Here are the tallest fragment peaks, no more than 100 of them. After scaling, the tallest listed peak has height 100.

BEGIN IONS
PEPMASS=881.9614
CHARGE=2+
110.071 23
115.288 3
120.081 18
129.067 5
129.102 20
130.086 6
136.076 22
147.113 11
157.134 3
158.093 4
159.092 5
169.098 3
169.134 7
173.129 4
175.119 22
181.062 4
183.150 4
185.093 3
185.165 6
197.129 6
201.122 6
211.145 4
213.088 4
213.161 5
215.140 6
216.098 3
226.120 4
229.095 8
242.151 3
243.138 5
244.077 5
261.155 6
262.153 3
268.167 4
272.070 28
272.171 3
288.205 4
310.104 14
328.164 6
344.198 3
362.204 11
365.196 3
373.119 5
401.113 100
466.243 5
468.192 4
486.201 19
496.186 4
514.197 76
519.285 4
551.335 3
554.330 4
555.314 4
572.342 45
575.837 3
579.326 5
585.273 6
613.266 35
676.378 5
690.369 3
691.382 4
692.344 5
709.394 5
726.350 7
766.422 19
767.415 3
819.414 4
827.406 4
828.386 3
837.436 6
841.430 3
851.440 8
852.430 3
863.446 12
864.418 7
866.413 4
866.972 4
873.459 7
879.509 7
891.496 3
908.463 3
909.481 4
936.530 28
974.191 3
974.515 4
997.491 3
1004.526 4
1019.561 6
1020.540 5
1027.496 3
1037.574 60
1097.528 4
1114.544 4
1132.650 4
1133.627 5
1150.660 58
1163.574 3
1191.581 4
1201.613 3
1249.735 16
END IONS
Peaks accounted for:
147.113  y1
261.155  y2
362.204  y3
572.342  y5
709.394  y6
766.422  y7
879.509  y8
936.530  y9
1037.574  y10
519.285  y10^2
1150.660  y11
575.837  y11^2
1249.735  y12
272.070  b2
401.113  b3
514.197  b4
613.266  b5
726.350  b6
827.406  b7
997.491  b9
1191.581  b11
129.102  y1-H2O
130.086  y1-NH3
344.198  y3-H2O
554.330  y5-H2O
555.314  y5-NH3
691.382  y6-H2O
1019.561  y10-H2O
1020.540  y10-NH3
1132.650  y11-H2O
1133.627  y11-NH3
496.186  b4-H2O
866.413  b8-H2O
244.077  a2
373.119  a3
486.201  a4
585.273  a5
873.459  parent-NH3^2
183.150  PI-CO internal
185.165  LV-CO internal
197.129  IT-H2O internal
211.145  PI internal
213.161  LV internal
215.140  IT internal
216.098  TN internal
365.196  GIGH internal
110.071  imm(H)
Hits: {"[Gln->pyro-Glu]-QC[Carbamidomethyl]ELVITGIGHPITNK": "confident, 99%"}
Mods: cyclisation to pyroglutamate on the N-terminus and carbamidomethylation on C2; Formula: C77H127N21O24S; Theoretical neutral mass: 1761.9084 Da; From protein: Isoform 3 of Dystonin (DST, Q03001-3); Location: 2519-2534; Measured neutral mass: 1761.908 Da; Order not shown by the fragments: Q1-C2, P12-I13

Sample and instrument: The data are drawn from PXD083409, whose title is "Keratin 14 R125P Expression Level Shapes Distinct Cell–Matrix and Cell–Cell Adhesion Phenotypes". The sample was obtained from Homo sapiens. Experimental condition: material: integrin adhesion complexes from keratinocytes; time: 72 h culture; extract: DTBP-crosslinked integrin adhesion complex isolation, in-gel trypsin digestion. The enzyme used for digestion was trypsin. MS/MS acquired on Q Exactive HF.